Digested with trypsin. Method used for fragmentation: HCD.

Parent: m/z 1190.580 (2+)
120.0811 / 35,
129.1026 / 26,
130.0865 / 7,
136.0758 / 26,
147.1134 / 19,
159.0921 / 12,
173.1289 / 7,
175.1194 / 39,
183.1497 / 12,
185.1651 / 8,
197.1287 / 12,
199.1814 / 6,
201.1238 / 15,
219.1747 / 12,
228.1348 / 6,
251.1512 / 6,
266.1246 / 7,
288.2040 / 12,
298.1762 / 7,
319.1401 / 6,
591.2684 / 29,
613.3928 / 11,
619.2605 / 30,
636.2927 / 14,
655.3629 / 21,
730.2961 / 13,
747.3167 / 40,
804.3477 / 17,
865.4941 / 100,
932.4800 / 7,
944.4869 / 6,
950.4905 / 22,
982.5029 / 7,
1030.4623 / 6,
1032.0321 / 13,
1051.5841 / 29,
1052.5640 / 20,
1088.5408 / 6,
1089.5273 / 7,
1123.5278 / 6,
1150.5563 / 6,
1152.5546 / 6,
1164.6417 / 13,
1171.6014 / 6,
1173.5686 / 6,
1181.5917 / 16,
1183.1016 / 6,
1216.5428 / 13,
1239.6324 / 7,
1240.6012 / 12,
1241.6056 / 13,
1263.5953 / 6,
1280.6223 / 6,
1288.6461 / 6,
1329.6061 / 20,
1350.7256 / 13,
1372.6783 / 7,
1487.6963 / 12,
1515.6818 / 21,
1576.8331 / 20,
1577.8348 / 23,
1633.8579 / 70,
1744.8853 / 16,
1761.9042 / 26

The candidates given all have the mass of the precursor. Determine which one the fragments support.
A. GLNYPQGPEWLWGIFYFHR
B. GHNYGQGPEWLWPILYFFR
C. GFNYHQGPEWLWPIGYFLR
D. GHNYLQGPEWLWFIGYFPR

Choose C, GFNYHQGPEWLWPIGYFLR. Matched b and y ions stand at 1 for A, 1 for B, 17 for C and 1 for D.

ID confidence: firm, 99%
Fragment annotation:
m/z 175.1194: y1
m/z 288.2040: y2
m/z 655.3629: y5
m/z 865.4941: y7
m/z 1051.5841: y8
m/z 1164.6417: y9
m/z 1350.7256: y10
m/z 1576.8331: y12
m/z 1633.8579: y13
m/z 1761.9042: y14
m/z 1088.5408: y17^2+
m/z 319.1401: b3
m/z 619.2605: b5
m/z 747.3167: b6
m/z 804.3477: b7
m/z 1329.6061: b11
m/z 1515.6818: b12
m/z 1744.8853: y14-NH3
m/z 730.2961: b6-NH3
m/z 591.2684: a5
m/z 1487.6963: a12
m/z 1181.5917: precursor-H2O^2+
m/z 266.1246: int(HQ)
m/z 120.0811: imm. F
m/z 136.0758: imm. Y
m/z 159.0921: imm. W
m/z 1577.8348: y12 iso1